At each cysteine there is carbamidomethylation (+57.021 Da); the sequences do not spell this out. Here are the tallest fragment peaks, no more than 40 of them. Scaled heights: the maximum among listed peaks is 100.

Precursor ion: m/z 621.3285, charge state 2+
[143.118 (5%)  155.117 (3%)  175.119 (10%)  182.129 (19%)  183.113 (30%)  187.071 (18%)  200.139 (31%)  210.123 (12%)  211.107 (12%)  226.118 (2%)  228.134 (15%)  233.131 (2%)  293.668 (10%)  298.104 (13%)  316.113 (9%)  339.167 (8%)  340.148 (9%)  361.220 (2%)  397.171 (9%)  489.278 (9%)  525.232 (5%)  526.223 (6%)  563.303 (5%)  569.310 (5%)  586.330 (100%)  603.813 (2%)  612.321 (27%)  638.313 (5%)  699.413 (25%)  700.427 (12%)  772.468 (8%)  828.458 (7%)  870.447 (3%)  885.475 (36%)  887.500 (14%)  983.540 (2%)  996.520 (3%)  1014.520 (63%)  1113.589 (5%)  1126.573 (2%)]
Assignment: QVEGELPGASVR (high)
Modified residues: none | Theoretical neutral mass: 1240.6412 Da | Intensity explained: 79% | Bond coverage: 9 of 11 | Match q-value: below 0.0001 | Precursor neutral mass: 1240.642 Da
Fragment ions:
175.119: y1
361.220: y3
489.278: y5
586.330: y6
293.668: y6²⁺
699.413: y7
828.458: y8
885.475: y9
1014.520: y10
1113.589: y11
228.134: b2
569.310: y6-NH3
210.123: b2-H2O
211.107: b2-NH3
339.167: b3-H2O
340.148: b3-NH3
397.171: b4-NH3
525.232: b5-H2O
638.313: b6-H2O
200.139: a2
612.321: p-H2O²⁺
187.071: int(EG)
226.118: int(PGA)
298.104: int(EGE-H2O)
316.113: int(EGE)

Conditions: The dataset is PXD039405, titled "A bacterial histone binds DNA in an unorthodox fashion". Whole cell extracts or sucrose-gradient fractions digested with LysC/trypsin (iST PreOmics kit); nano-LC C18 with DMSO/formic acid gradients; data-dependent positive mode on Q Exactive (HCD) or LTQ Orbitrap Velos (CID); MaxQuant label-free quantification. The sample was digested using trypsin. For these spectra the fragmentation method was HCD.